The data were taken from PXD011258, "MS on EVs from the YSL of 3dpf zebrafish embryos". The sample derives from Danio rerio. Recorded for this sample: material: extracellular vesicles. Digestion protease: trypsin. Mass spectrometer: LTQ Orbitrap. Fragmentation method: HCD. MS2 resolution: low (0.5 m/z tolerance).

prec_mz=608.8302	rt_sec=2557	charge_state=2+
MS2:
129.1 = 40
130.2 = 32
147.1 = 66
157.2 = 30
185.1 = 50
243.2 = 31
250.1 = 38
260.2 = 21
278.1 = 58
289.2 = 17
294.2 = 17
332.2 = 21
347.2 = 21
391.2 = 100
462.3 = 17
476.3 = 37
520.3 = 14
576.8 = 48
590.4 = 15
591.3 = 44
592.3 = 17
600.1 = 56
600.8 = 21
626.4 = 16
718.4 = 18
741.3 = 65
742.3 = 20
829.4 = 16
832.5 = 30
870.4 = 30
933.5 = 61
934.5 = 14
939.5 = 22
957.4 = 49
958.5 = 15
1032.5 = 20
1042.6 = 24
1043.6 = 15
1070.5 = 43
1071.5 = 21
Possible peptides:
- NREILDESLK (prob. 99%)
Molecular formula: C51H89N15O19
Precursor mass error: -0.1 ppm
Matched intensity: 51%
Bond coverage: 5 of 9
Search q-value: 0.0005
Order taken from the database: N1-L5
Labelled peaks:
147.1 y1
260.2 y2
347.2 y3
476.3 y4
591.3 y5
626.4 b5
741.3 b6
870.4 b7
957.4 b8
1070.5 b9
129.1 y1-H2O
939.5 b8-H2O
243.2 a2
1042.6 a9
600.1 prec-H2O 2+
600.8 prec-NH3 2+
592.3 y5 M+1
742.3 b6 M+1
958.5 b8 M+1
1071.5 b9 M+1